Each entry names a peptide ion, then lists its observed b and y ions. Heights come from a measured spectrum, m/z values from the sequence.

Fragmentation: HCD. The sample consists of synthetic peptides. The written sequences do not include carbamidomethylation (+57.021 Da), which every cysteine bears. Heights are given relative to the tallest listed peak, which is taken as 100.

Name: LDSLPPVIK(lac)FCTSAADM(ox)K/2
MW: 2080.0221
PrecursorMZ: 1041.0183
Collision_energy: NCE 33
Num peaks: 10
147.11 24 y1
229.12 57 b2
294.15 64 y2
316.15 100 b3
409.18 14 y3
480.21 16 y4
551.25 11 y5
638.28 10 y6
722.41 8 b7
739.33 9 y7

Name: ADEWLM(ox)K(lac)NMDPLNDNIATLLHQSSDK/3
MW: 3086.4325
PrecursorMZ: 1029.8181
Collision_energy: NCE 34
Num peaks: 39
147.11 11 y1
187.07 37 b2
262.14 7 y2
316.11 51 b3
349.17 7 y3
351.16 4 y6^2+
407.71 3 y7^2+
436.20 33 y4
464.25 3 y8^2+
502.19 40 b4
514.77 4 y9^2+
550.29 7 y10^2+
564.26 36 y5
606.83 4 y11^2+
615.28 23 b5
701.32 87 y6
762.31 13 b6
778.39 10 y14^2+
814.41 50 y7
834.93 3 y15^2+
883.46 41 y16^2+
927.49 30 y8
940.97 6 y17^2+
962.43 4 b7
1006.49 4 y18^2+
1028.54 51 y9
1063.51 7 y19^2+
1076.47 4 b8
1099.57 100 y10
1163.57 4 y20^2+
1207.51 6 b9
1212.66 20 y11
1322.54 7 b10
1326.70 19 y12
1370.14 4 b23^2+
1441.73 16 y13
1555.77 22 y14
1668.86 5 y15
1765.91 24 y16

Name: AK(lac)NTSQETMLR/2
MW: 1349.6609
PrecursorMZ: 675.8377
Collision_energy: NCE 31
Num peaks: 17
175.12 43 y1
272.16 76 b2
288.20 6 y2
386.20 15 b3
389.20 2 y6^2+
419.24 3 y3
432.72 1 y7^2+
487.25 8 b4
520.29 20 y4
532.24 1 b9^2+
640.32 8 y10^2+
649.33 8 y5
702.34 1 b6
777.39 17 y6
864.42 45 y7
965.47 44 y8
1079.52 100 y9

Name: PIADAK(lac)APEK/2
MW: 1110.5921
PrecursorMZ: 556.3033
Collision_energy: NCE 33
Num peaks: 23
147.11 7 y1
211.14 30 b2
276.16 2 y2
282.18 8 b3
334.68 1 b6^2+
370.20 1 b7^2+
373.21 56 y3
397.21 8 b4
415.72 1 y7^2+
418.73 1 b8^2+
444.25 21 y4
451.23 1 y8^2+
468.25 2 b5
483.25 1 b9^2+
507.78 1 y9^2+
644.36 7 y5
668.36 2 b6
715.40 19 y6
739.40 3 b7
830.43 22 y7
901.46 100 y8
965.49 1 b9
1014.55 24 y9

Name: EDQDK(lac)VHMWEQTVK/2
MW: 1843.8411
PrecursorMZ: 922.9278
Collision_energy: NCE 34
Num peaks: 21
147.11 76 y1
245.08 7 b2
246.18 46 y2
347.23 48 y3
373.14 13 b3
475.29 28 y4
529.76 12 y8^2+
604.33 31 y5
688.28 29 b5
787.35 12 b6
790.41 64 y6
921.45 56 y7
924.41 44 b7
1055.45 27 b8
1058.51 100 y8
1157.58 41 y9
1241.53 19 b9
1357.69 12 y10
1370.57 25 b10
1472.72 10 y11
1498.63 10 b11

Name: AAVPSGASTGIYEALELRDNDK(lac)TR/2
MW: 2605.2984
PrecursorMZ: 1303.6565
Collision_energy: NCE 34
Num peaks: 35
143.08 6 b2
175.12 27 y1
242.15 6 b3
276.17 6 y2
476.28 100 y3
483.26 2 b6
554.29 6 b7
591.31 6 y4
641.33 2 b8
705.35 54 y5
766.39 2 y12^2+
799.39 4 b10
820.38 12 y6
847.92 3 y13^2+
904.46 3 y14^2+
912.48 4 b11
932.97 9 y15^2+
983.50 6 y16^2+
1027.01 4 y17^2+
1062.53 4 y18^2+
1075.54 2 b12
1089.56 14 y8
1091.04 5 y19^2+
1166.08 5 b22^2+
1183.09 53 y21^2+
1204.58 2 b13
1218.61 3 y9
1232.62 7 y22^2+
1268.14 4 y23^2+
1275.62 2 b14
1402.73 8 y11
1517.75 2 b16
1694.83 2 y13
1786.93 2 b18
1901.96 19 b19

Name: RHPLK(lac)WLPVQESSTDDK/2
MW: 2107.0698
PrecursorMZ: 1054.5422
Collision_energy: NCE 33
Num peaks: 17
147.11 24 y1
262.14 41 y2
294.17 13 b2
377.17 26 y3
550.82 14 b8^2+
565.25 30 y5
652.28 36 y6
704.42 27 b5
890.50 29 b6
909.38 14 y8
1003.58 100 b7
1105.50 73 y10
1199.70 33 b9
1218.58 16 y11
1327.76 21 b10
1456.81 27 b11
1846.94 15 b15

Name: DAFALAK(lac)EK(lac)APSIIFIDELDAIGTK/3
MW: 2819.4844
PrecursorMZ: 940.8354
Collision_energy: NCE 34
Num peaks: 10
147.11 100 y1
334.14 41 b3
405.18 87 b4
518.26 41 b5
589.30 56 b6
717.41 62 y7
961.48 95 y9
1074.57 92 y10
1221.64 57 y11
1334.72 40 y12